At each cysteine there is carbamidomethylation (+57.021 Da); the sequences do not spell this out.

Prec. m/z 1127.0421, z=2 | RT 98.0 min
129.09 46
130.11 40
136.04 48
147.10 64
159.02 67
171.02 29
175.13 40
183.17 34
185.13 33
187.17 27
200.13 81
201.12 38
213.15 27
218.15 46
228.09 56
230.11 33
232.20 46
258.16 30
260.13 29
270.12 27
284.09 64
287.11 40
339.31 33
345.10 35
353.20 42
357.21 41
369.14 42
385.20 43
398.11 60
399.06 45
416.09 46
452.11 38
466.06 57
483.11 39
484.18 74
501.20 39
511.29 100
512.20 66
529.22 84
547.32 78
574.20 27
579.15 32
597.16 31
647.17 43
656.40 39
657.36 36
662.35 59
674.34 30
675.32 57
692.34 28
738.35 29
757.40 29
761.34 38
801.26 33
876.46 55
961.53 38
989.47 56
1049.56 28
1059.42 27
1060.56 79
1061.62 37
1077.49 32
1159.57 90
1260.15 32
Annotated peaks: 147.10 y1+ | 260.13 y2+ | 547.32 y5+ | 662.35 y6+ | 761.34 y7+ | 876.46 y8+ | 989.47 y9+ | 1060.56 y10+ | 1159.57 y11+ | 187.17 b2+ | 416.09 b4+ | 529.22 b5+ | 692.34 b6+ | 129.09 y1-H2O+ | 284.09 b3-H2O+ | 398.11 b4-H2O+ | 159.02 a2+ | 136.04 Imm-Y | 1061.62 y10+ iso1
Possible identities:
1. EGDNLYTDSVVALDVDTGEIK: 99%
Modified residues: none
Elemental formula: C96H153N23O39
Calculated mass: 2252.0696 Da
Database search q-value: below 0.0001
Protein match: PQQ-dependent dehydrogenase, methanol/ethanol family (MSMEI_3638, I7GAC1)
Position in protein: 286-306

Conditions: In terms of species, the sample is from Mycolicibacterium smegmatis. Enzyme used for proteolysis: trypsin. Instrument: Orbitrap Fusion. Fragments were measured at unit resolution, so match them within 0.5 m/z.